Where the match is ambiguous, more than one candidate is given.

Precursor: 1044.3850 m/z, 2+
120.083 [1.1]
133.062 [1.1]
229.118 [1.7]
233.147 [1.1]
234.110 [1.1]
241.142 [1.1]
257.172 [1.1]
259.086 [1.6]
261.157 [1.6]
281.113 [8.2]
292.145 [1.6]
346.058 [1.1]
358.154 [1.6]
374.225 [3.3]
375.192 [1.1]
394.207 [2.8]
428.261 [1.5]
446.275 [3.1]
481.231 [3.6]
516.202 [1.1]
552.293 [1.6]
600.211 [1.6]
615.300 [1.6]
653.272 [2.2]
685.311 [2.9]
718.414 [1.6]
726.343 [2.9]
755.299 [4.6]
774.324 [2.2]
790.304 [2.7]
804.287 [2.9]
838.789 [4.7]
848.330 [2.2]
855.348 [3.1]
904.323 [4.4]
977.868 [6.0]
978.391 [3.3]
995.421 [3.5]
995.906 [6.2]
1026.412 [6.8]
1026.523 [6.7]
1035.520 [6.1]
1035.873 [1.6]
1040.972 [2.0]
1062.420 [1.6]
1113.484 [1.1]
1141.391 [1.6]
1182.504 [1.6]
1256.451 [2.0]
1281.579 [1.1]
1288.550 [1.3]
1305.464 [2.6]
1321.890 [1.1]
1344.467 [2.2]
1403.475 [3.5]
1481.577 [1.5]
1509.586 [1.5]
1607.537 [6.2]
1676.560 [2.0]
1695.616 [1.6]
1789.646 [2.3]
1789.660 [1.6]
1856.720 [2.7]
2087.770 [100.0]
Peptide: VEEKEES(ph)DDDM(ox)GFSLFD
Match confidence: 99%
Mods: phosphorylation on S7 and oxidation on M11; Elemental formula: C84H123N18O40PS; Theoretical neutral mass: 2086.7602 Da; Explained intensity: 66%; Bonds covered: 9 of 16; Precursor neutral mass: 2086.755 Da; Order not fixed by the main ion series: V1-E2, K4-E5, E6-D8, D10-M11, G12-F13, S14-L15
What each peak is:
2087.770 → parent
281.113 → y2
1607.537 → b13
977.868 → b16²⁺
838.789 → b14-H2O²⁺
755.299 → b13-H3PO4²⁺
904.323 → b15²⁺
481.231 → y4
1403.475 → b11
855.348 → b15-H3PO4²⁺
804.287 → b13²⁺
726.343 → b6-H2O
685.311 → y6
1856.720 → b16-H3PO4
1305.464 → b11-H3PO4
1789.646 → b15-H2O
1676.560 → b14-H2O
229.118 → b2
358.154 → b3
615.300 → b5
1062.420 → y9
1141.391 → b9
1035.873 → parent-NH3²⁺
1509.586 → b13-H3PO4
120.083 → immonium F

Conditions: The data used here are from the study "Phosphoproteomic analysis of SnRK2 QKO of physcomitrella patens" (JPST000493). Experimental condition: organism: Physcomitrella patens. Cleavage enzyme: trypsin. The mass spectrometer was TripleTOF 5600.